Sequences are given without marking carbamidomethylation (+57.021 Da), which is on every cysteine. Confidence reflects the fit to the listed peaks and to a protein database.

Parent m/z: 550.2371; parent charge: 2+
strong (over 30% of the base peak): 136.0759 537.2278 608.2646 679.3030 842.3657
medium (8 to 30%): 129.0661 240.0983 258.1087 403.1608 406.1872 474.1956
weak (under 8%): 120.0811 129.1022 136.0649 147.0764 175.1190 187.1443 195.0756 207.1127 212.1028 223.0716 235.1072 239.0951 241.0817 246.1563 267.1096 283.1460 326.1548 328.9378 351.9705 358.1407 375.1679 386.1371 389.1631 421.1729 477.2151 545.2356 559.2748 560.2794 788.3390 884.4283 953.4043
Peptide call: EQYAAMCAR
Probability correct: 99%
Modifications: only the fixed ones | Chemical formula: C44H70N14O15S2 | Theoretical neutral mass: 1098.4586 Da | Precursor error: +0.9 ppm | Share of listed intensity explained: 86% | Bond coverage: 7 of 8 | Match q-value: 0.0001
Peak annotations: 136.0759 = Imm-Y | 175.1190 = y1 | 207.1127 = int YA-CO | 235.1072 = int YA | 240.0983 = b2-H2O | 241.0817 = b2-NH3 | 246.1563 = y2 | 258.1087 = b2 | 389.1631 = y3-NH3 | 403.1608 = b3-H2O | 406.1872 = y3 | 421.1729 = b3 | 474.1956 = b4-H2O | 537.2278 = y4 | 545.2356 = b5-H2O | 608.2646 = y5 | 679.3030 = y6 | 842.3657 = y7 | 953.4043 = y8-NH3

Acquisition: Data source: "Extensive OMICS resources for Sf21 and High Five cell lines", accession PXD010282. Organisms in this study: Spodoptera frugiperda and Trichoplusia ni. Recorded for this sample: strain: High Five; material: cells; extract: tryptic peptides, high pH reversed-phase prefractionated; method: MaxQuant Andromeda peak list, HCD FTMS. Peptides were generated by digestion with trypsin. The peak lists were processed by MaxQuant, which moves fragments of known charge to their 1+ m/z.